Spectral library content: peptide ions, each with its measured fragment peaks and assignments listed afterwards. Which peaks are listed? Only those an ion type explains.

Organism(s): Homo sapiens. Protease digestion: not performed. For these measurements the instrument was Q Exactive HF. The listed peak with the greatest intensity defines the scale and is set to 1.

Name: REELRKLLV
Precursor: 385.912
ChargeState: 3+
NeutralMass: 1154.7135
masses: [1010.649, 897.565, 812.476, 925.561, 1038.645, 1155.724, 907.550, 415.195, 118.087, 684.380, 741.536, 795.450, 1021.618, 908.534, 286.152, 667.354, 231.171]
heights: [1.00, 0.38, 0.28, 0.26, 0.25, 0.17, 0.13, 0.08, 0.06, 0.04, 0.03, 0.03, 0.02, 0.02, 0.02, 0.02, 0.01]
label: ["a8", "a7", "b6", "b7", "b8", "p", "b7-H2O", "b3", "y1", "b5", "y6", "b6-NH3", "b8-NH3", "b7-NH3", "b2", "b5-NH3", "y2"]
Match confidence: 99%

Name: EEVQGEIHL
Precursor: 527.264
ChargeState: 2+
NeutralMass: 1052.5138
masses: [568.310, 795.439, 679.343, 696.370, 259.093, 269.161, 231.098, 330.167, 678.359, 241.082, 382.246, 340.151, 339.683, 437.216, 357.177, 132.103, 110.071, 778.411, 101.071, 358.162, 102.055]
heights: [1.00, 0.79, 0.72, 0.50, 0.45, 0.42, 0.28, 0.23, 0.17, 0.17, 0.15, 0.13, 0.12, 0.12, 0.09, 0.08, 0.08, 0.07, 0.06, 0.06, 0.06]
label: ["y5", "y7", "y6-NH3", "y6", "b2", "y2", "a2", "a3", "y6-H2O", "b2-H2O", "y3", "b3-H2O", "y6-H2O++", "int(GEIH)", "int(EVQ)", "y1", "immonium H", "y7-NH3", "immonium Q", "b3", "a1"]
Match confidence: 99%

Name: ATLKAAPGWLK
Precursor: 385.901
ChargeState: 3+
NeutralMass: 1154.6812
masses: [600.352, 129.102, 742.427, 870.522, 503.299, 341.162, 485.309, 260.197, 159.092, 556.347, 147.113, 145.097, 244.109, 671.390, 187.144, 467.299, 454.246, 173.092, 242.187, 446.277, 130.086, 414.272, 528.351, 155.082, 853.495, 240.135, 396.261, 215.140, 268.166, 197.129, 384.262]
heights: [1.00, 0.67, 0.38, 0.33, 0.33, 0.28, 0.21, 0.18, 0.17, 0.16, 0.15, 0.14, 0.14, 0.14, 0.14, 0.13, 0.11, 0.10, 0.10, 0.08, 0.08, 0.07, 0.07, 0.06, 0.05, 0.04, 0.04, 0.04, 0.04, 0.03, 0.03]
label: ["y5", "y1-H2O", "y7", "y8", "y4", "int(PGW)", "b5", "y2", "immonium W", "b6", "y1", "a2", "int(GW)", "y6", "int(TL-CO)", "b5-H2O", "int(PGWL)", "b2", "y2-H2O", "y3", "y1-NH3", "b4", "a6", "b2-H2O", "y8-NH3", "int(AAP)", "b4-H2O", "int(TL)", "b3-H2O", "int(TL-H2O)", "int(LKAA)"]
Match confidence: 99%

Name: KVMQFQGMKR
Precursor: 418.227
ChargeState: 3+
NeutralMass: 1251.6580
masses: [491.277, 766.406, 1025.505, 894.464, 877.438, 1124.573, 619.336, 120.081, 602.310, 260.107, 1252.668, 470.245, 175.120, 203.122, 487.271, 104.053, 101.071, 634.340, 303.215, 749.379, 617.312, 359.212, 407.176, 301.658, 246.142, 211.145, 1107.547, 231.116, 504.743, 359.176]
heights: [1.00, 0.94, 0.87, 0.67, 0.47, 0.46, 0.45, 0.42, 0.26, 0.22, 0.22, 0.22, 0.19, 0.14, 0.13, 0.12, 0.12, 0.12, 0.10, 0.09, 0.09, 0.09, 0.08, 0.07, 0.07, 0.07, 0.07, 0.06, 0.06, 0.06]
label: ["y4", "y6", "y8", "y7", "y7-NH3", "y9", "y5", "immonium F", "y5-NH3", "int(MQ)", "p", "b4-NH3", "y1", "int(VM-CO)", "b4", "immonium M", "immonium Q", "b5", "y2", "y6-NH3", "b5-NH3", "b3", "int(MQF)", "y5-NH3++", "y4++", "b2-NH3", "y9-NH3", "int(VM)", "y8-NH3++", "int(VMQ)"]
Match confidence: 99%

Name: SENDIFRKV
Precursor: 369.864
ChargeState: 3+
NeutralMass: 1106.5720
masses: [549.353, 662.437, 777.465, 189.088, 891.508, 230.078, 1002.540, 432.273, 402.284, 874.480, 217.083, 120.081, 341.110, 532.326, 202.083, 102.055, 545.358, 1020.551, 246.182, 199.072, 304.178, 285.204, 343.162, 446.153, 359.121, 385.257]
heights: [1.00, 0.57, 0.49, 0.45, 0.23, 0.18, 0.16, 0.14, 0.14, 0.13, 0.12, 0.09, 0.08, 0.08, 0.07, 0.06, 0.06, 0.05, 0.05, 0.03, 0.03, 0.03, 0.03, 0.03, 0.03, 0.03]
label: ["y4", "y5", "y6", "a2", "y7", "int(ND)", "y8-H2O", "int(FRK)", "y3", "y7-NH3", "b2", "immonium F", "int(END-H2O)", "y4-NH3", "int(ND-CO)", "immonium E", "int(IFRK)", "y8", "y2", "b2-H2O", "int(FR)", "int(RK)", "int(NDI)", "b4", "int(END)", "y3-NH3"]
Match confidence: 99%

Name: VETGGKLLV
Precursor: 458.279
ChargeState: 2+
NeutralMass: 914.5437
masses: [687.442, 201.124, 229.119, 798.474, 816.485, 586.394, 780.464, 344.194, 685.391, 118.087, 669.432, 667.380, 356.230, 186.124, 529.372, 231.171, 770.479, 243.146, 102.055, 472.351, 330.167, 572.306, 227.176, 412.293]
heights: [1.00, 0.84, 0.63, 0.33, 0.26, 0.25, 0.22, 0.20, 0.14, 0.11, 0.10, 0.10, 0.08, 0.08, 0.07, 0.06, 0.05, 0.05, 0.05, 0.04, 0.03, 0.03, 0.02, 0.02]
label: ["y7", "a2", "b2", "b8", "y8", "y6", "b8-H2O", "int(TGGK)", "b7", "y1", "y7-H2O", "b7-H2O", "int(GGKL)", "int(GK)", "y5", "y2", "a8", "int(GGK)", "immonium E", "y4", "b3", "b6", "int(LL)", "int(GKLL)"]
Match confidence: 99%